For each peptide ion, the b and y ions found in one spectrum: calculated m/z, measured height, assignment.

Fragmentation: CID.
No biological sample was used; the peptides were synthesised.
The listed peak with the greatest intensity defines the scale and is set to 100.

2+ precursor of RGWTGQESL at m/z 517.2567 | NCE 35
```
214.130: 1 <b2>,
219.134: 39 <y2>,
251.132: 1 <b4^2>,
343.672: 1 <b6^2>,
348.177: 12 <y3>,
400.209: 11 <b3>,
408.193: 13 <b7^2>,
451.709: 100 <b8^2>,
476.235: 5 <y4>,
501.257: 17 <b4>,
533.257: 8 <y5>,
558.278: 5 <b5>,
634.304: 9 <y6>,
686.337: 32 <b6>,
815.379: 73 <b7>,
820.384: 1 <y7>,
877.405: 1 <y8>,
902.411: 37 <b8>
```

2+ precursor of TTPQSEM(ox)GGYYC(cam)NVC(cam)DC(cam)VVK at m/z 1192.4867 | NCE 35
```
345.250: 1 <y3>,
428.214: 1 <b4>,
505.280: 3 <y4>,
620.307: 1 <y5>,
644.289: 1 <b6>,
740.307: 1 <y11^2>,
780.338: 6 <y6>,
791.324: 1 <b7>,
797.328: 1 <y13^2>,
848.345: 1 <b8>,
870.846: 1 <y14^2>,
879.406: 2 <y7>,
905.367: 1 <b9>,
978.883: 1 <y16^2>,
993.449: 4 <y8>,
1068.430: 2 <b10>,
1091.439: 100 <y18^2>,
1141.963: 1 <y19^2>,
1153.480: 8 <y9>,
1231.494: 1 <b11>,
1316.543: 11 <y10>,
1391.524: 1 <b12>,
1479.607: 3 <y11>,
1505.567: 1 <b13>,
1536.628: 3 <y12>,
1593.649: 6 <y13>,
1604.636: 3 <b14>,
1740.685: 3 <y14>,
1764.666: 1 <b15>,
1869.727: 1 <y15>,
1879.693: 1 <b16>,
1956.760: 2 <y16>
```

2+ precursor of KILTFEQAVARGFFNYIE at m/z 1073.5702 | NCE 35
```
355.270: 1 <b3>,
424.208: 1 <y3>,
456.318: 1 <b4>,
538.251: 3 <y4>,
551.319: 1 <b10^2>,
558.777: 1 <y9^2>,
603.386: 2 <b5>,
608.311: 1 <y10^2>,
629.369: 3 <b11^2>,
643.830: 1 <y11^2>,
657.880: 1 <b12^2>,
685.319: 2 <y5>,
731.414: 3 <b13^2>,
732.429: 5 <b6>,
772.381: 1 <y13^2>,
804.948: 5 <b14^2>,
832.388: 1 <y6>,
860.488: 4 <b7>,
861.970: 15 <b15^2>,
889.409: 2 <y7>,
896.439: 1 <y15^2>,
931.525: 5 <b8>,
943.502: 37 <b16^2>,
952.981: 1 <y16^2>,
1000.044: 100 <b17^2>,
1009.523: 2 <y17^2>,
1030.593: 11 <b9>,
1045.510: 12 <y8>,
1101.630: 6 <b10>,
1116.547: 18 <y9>,
1215.616: 10 <y10>,
1257.731: 14 <b11>,
1286.653: 9 <y11>,
1314.753: 3 <b12>,
1414.711: 9 <y12>,
1461.821: 14 <b13>,
1543.754: 8 <y13>,
1608.890: 8 <b14>,
1690.822: 4 <y14>,
1722.933: 2 <b15>,
1791.870: 6 <y15>,
1885.996: 1 <b16>,
1904.954: 3 <y16>,
1999.080: 1 <b17>
```

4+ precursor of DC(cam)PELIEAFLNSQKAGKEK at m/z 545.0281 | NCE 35
```
178.108: 1 <y5^3>,
202.629: 1 <y3^2>,
231.140: 1 <y4^2>,
263.492: 1 <y7^3>,
266.658: 1 <y5^2>,
276.065: 27 <b2>,
276.155: 27 <y2>,
292.503: 1 <y8^3>,
330.517: 1 <y9^3>,
368.212: 1 <y10^3>,
373.118: 1 <b3>,
394.735: 1 <y7^2>,
404.250: 1 <y3>,
438.251: 4 <y8^2>,
440.914: 15 <y12^3>,
461.272: 2 <y4>,
483.928: 15 <y13^3>,
502.160: 9 <b4>,
559.317: 2 <y15^3>,
602.332: 6 <y16^3>,
615.244: 38 <b5>,
625.349: 45 <y11^2>,
660.867: 48 <y12^2>,
677.667: 4 <b18^3>,
725.388: 100 <y13^2>,
728.328: 19 <b6>,
781.930: 4 <y14^2>,
788.462: 1 <y7>,
823.398: 1 <b14^2>,
838.473: 7 <y15^2>,
857.371: 11 <b7>,
875.495: 1 <y8>,
887.427: 2 <b16^2>,
928.408: 6 <b8>,
951.475: 1 <b17^2>,
951.520: 1 <y17^2>,
989.537: 1 <y9>,
1031.536: 1 <y18^2>,
1075.476: 1 <b9>,
1102.621: 1 <y10>,
1188.561: 1 <b10>,
1389.635: 1 <b12>,
1562.854: 1 <y14>
```

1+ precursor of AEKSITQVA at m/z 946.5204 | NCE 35
```
317.182: 1 <y3>,
329.182: 3 <b3>,
416.214: 2 <b4>,
418.230: 1 <y4>,
529.298: 17 <b5>,
531.314: 1 <y5>,
618.346: 3 <y6>,
630.346: 10 <b6>,
746.441: 13 <y7>,
758.404: 25 <b7>,
857.473: 100 <b8>,
875.483: 2 <y8>
```

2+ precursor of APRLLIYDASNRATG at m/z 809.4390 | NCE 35
```
248.124: 1 <y3>,
325.198: 3 <b3>,
396.186: 1 <y8^2>,
404.225: 1 <y4>,
414.261: 1 <b7^2>,
438.282: 2 <b4>,
471.774: 1 <b8^2>,
507.293: 1 <b9^2>,
518.268: 1 <y5>,
534.259: 3 <y10^2>,
551.366: 3 <b5>,
605.300: 3 <y6>,
647.344: 3 <y12^2>,
664.450: 7 <b6>,
676.337: 100 <y7>,
685.881: 8 <b12^2>,
721.399: 3 <b13^2>,
725.394: 20 <y13^2>,
771.923: 6 <b14^2>,
773.920: 11 <y14^2>,
791.364: 29 <y8>,
827.514: 5 <b7>,
942.541: 98 <b8>,
954.428: 12 <y9>,
1013.578: 4 <b9>,
1067.512: 9 <y10>,
1100.610: 2 <b10>,
1180.596: 6 <y11>,
1214.653: 2 <b11>,
1293.680: 9 <y12>,
1449.781: 1 <y13>
```

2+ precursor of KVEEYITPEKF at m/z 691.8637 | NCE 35
```
228.171: 3 <b2>,
294.181: 20 <y2>,
311.166: 2 <y5^2>,
325.163: 1 <b5^2>,
357.213: 5 <b3>,
367.708: 1 <y6^2>,
423.224: 4 <y3>,
432.229: 1 <b7^2>,
486.256: 8 <b4>,
520.277: 61 <y4>,
545.277: 6 <b9^2>,
578.282: 4 <y9^2>,
621.324: 46 <y5>,
627.816: 1 <y10^2>,
649.319: 13 <b5>,
734.408: 14 <y6>,
762.403: 51 <b6>,
863.451: 100 <b7>,
897.472: 17 <y7>,
960.504: 3 <b8>,
1026.514: 13 <y8>,
1089.546: 56 <b9>,
1155.557: 25 <y9>,
1217.641: 6 <b10>,
1254.625: 23 <y10>
```

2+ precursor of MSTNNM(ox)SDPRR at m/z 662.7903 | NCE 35
```
219.080: 1 <b2>,
320.127: 1 <b3>,
389.187: 1 <y6^2>,
428.273: 100 <y3>,
434.170: 1 <b4>,
446.209: 1 <y7^2>,
503.230: 1 <y8^2>,
543.300: 2 <y4>,
548.213: 3 <b5>,
553.754: 3 <y9^2>,
575.734: 1 <b10^2>,
597.270: 3 <y10^2>,
695.249: 2 <b6>,
777.367: 1 <y6>,
782.281: 1 <b7>,
891.410: 1 <y7>,
897.308: 55 <b8>,
1005.453: 1 <y8>,
1150.462: 3 <b10>
```

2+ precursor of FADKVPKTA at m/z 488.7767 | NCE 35
```
191.103: 43 <y2>,
219.113: 20 <b2>,
231.621: 1 <b4^2>,
258.163: 1 <y5^2>,
281.155: 1 <b5^2>,
319.198: 4 <y3>,
322.211: 3 <y6^2>,
329.682: 1 <b6^2>,
334.140: 14 <b3>,
379.724: 22 <y7^2>,
393.729: 25 <b7^2>,
415.243: 12 <y8^2>,
416.250: 54 <y4>,
444.253: 100 <b8^2>,
462.235: 36 <b4>,
515.319: 21 <y5>,
561.303: 88 <b5>,
643.414: 15 <y6>,
658.356: 5 <b6>,
758.441: 32 <y7>,
786.451: 45 <b7>,
829.478: 6 <y8>,
887.499: 1 <b8>
```

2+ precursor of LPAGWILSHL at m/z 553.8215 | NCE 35
```
211.144: 4 <b2>,
269.161: 4 <y2>,
282.181: 2 <b3>,
291.684: 1 <y5^2>,
339.203: 2 <b4>,
356.193: 6 <y3>,
384.724: 2 <y6^2>,
413.235: 1 <y7^2>,
448.753: 1 <y8^2>,
469.277: 9 <y4>,
488.274: 16 <b9^2>,
497.279: 100 <y9^2>,
525.282: 8 <b5>,
582.361: 13 <y5>,
638.366: 6 <b6>,
751.450: 4 <b7>,
768.440: 5 <y6>,
825.462: 13 <y7>,
838.482: 2 <b8>,
896.499: 19 <y8>,
975.541: 2 <b9>,
993.552: 5 <y9>
```

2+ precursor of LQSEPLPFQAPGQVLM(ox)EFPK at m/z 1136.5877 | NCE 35
```
329.182: 1 <b3>,
391.234: 3 <y3>,
458.225: 3 <b4>,
520.277: 3 <y4>,
555.277: 2 <b5>,
581.302: 1 <y10^2>,
616.821: 1 <y11^2>,
667.312: 4 <y5>,
668.361: 18 <b6>,
754.384: 1 <y13^2>,
765.414: 4 <b7>,
780.396: 7 <y6>,
802.911: 19 <y14^2>,
859.453: 2 <y15^2>,
879.464: 6 <y7>,
912.483: 5 <b8>,
1007.523: 5 <y8>,
1040.541: 13 <b9>,
1064.544: 4 <y9>,
1080.046: 1 <y19^2>,
1111.578: 22 <b10>,
1161.597: 97 <y10>,
1208.631: 1 <b11>,
1232.634: 44 <y11>,
1265.652: 1 <b12>,
1360.693: 12 <y12>,
1393.711: 3 <b13>,
1492.779: 4 <b14>,
1507.761: 4 <y13>,
1604.814: 86 <y14>,
1605.864: 100 <b15>,
1717.898: 2 <y15>,
1752.899: 2 <b16>,
1814.951: 11 <y16>,
1881.942: 2 <b17>,
1943.994: 1 <y17>
```

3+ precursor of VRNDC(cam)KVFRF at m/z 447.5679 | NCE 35
```
166.086: 5 <y1>,
235.132: 1 <y3^2>,
243.127: 1 <b4^2>,
256.177: 1 <b2>,
284.666: 1 <y4^2>,
322.187: 2 <y2>,
323.142: 1 <b5^2>,
348.713: 3 <y5^2>,
370.220: 1 <b3>,
387.190: 3 <b6^2>,
428.729: 100 <y6^2>,
436.724: 9 <b7^2>,
469.256: 13 <y3>,
485.247: 51 <b4>,
486.242: 12 <y7^2>,
510.258: 1 <b8^2>,
543.263: 1 <y8^2>,
568.324: 16 <y4>,
588.309: 4 <b9^2>,
621.314: 1 <y9^2>,
645.277: 7 <b5>,
696.419: 1 <y5>,
773.372: 2 <b6>,
856.450: 1 <y6>
```

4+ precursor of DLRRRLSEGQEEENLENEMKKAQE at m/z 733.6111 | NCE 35
```
229.118: 3 <b2>,
233.145: 4 <b5^3>,
238.129: 3 <y4^2>,
271.164: 1 <b4^2>,
276.119: 10 <y2>,
288.481: 2 <y7^3>,
299.851: 5 <b7^3>,
302.177: 3 <y5^2>,
326.496: 2 <y8^3>,
347.156: 9 <y3>,
349.214: 5 <b5^2>,
361.872: 1 <b9^3>,
367.697: 16 <y6^2>,
369.510: 4 <y9^3>,
385.219: 9 <b3>,
404.558: 4 <b10^3>,
407.204: 4 <y10^3>,
432.218: 8 <y7^2>,
445.219: 3 <y11^3>,
447.573: 6 <b11^3>,
475.251: 31 <y4>,
488.233: 8 <y12^3>,
489.240: 65 <y8^2>,
490.587: 14 <b12^3>,
513.794: 29 <b8^2>,
531.247: 11 <y13^3>,
533.601: 30 <b13^3>,
541.320: 30 <b4>,
542.305: 12 <b9^2>,
553.761: 12 <y9^2>,
571.615: 68 <b14^3>,
574.261: 2 <y14^3>,
603.346: 72 <y5>,
606.334: 19 <b10^2>,
609.310: 39 <b15^3>,
610.303: 29 <y10^2>,
635.955: 5 <y16^3>,
652.324: 100 <b16^3>,
667.324: 36 <y11^2>,
670.855: 27 <b11^2>,
690.338: 42 <b17^3>,
697.422: 46 <b5>,
707.980: 23 <y18^3>,
733.353: 1 <b18^3>,
745.674: 8 <y19^3>,
777.033: 22 <b19^3>,
796.367: 11 <y13^2>,
797.708: 13 <y20^3>,
799.898: 46 <b13^2>,
810.506: 5 <b6>,
819.731: 38 <b20^3>,
849.742: 31 <y21^3>,
856.919: 93 <b14^2>,
860.888: 13 <y14^2>,
862.429: 50 <b21^3>,
863.429: 33 <y7>,
897.538: 13 <b7>,
901.775: 15 <y22^3>,
913.461: 34 <b15^2>,
928.795: 15 <b23^3>,
939.470: 7 <y23^3>,
953.428: 33 <y16^2>,
977.472: 43 <y8>,
977.982: 96 <b16^2>,
1017.950: 17 <y17^2>,
1026.580: 39 <b8>,
1035.004: 19 <b17^2>,
1083.602: 5 <b9>,
1106.515: 24 <y9>,
1118.008: 10 <y19^2>,
1211.660: 2 <b10>,
1219.599: 5 <y10>,
1333.642: 1 <y11>,
1340.703: 1 <b11>,
1408.701: 1 <y23^2>
```

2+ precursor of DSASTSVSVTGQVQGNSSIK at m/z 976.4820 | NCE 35
```
274.103: 1 <b3>,
347.229: 3 <y3>,
361.135: 1 <b4>,
434.261: 18 <y4>,
462.183: 3 <b5>,
509.270: 1 <y10^2>,
548.304: 6 <y5>,
549.215: 3 <b6>,
605.325: 44 <y6>,
609.328: 2 <y12^2>,
648.284: 6 <b7>,
702.378: 5 <y14^2>,
733.384: 47 <y7>,
735.316: 5 <b8>,
745.894: 4 <y15^2>,
796.418: 11 <y16^2>,
832.452: 39 <y8>,
834.384: 11 <b9>,
839.934: 4 <y17^2>,
875.453: 11 <y18^2>,
918.969: 18 <y19^2>,
960.511: 42 <y9>,
992.453: 1 <b11>,
1017.532: 57 <y10>,
1118.580: 100 <y11>,
1120.512: 13 <b12>,
1217.648: 24 <y12>,
1219.580: 21 <b13>,
1304.680: 94 <y13>,
1347.639: 23 <b14>,
1403.749: 17 <y14>,
1490.781: 18 <y15>,
1518.703: 11 <b16>,
1605.735: 5 <b17>,
1678.861: 1 <y17>,
1692.767: 4 <b18>
```